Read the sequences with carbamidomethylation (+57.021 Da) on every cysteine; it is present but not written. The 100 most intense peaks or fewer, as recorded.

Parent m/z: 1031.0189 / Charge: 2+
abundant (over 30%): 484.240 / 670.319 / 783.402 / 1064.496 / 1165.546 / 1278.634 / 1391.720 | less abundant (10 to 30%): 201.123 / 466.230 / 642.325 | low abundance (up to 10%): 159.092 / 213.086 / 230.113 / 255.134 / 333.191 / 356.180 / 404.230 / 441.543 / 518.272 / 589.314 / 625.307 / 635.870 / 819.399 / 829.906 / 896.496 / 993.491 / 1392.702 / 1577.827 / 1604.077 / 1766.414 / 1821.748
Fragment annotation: 213.09 -> b2 +N[Deamidated]P | 670.32 -> b6 | 783.40 -> b7 +L | 642.33 -> a6 | 201.12 -> int(LS)
ID: N[Deamidated]PTPMKLSTMIQLEEAEK
Confidence: 60%
Alternatives: none of these 40%

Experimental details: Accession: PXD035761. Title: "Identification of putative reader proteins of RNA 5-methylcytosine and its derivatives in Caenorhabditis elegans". Material from Caenorhabditis elegans was analysed. Cleaved with trypsin. The spectra were recorded on Q Exactive. Note that fragments of known charge are reported as if singly charged.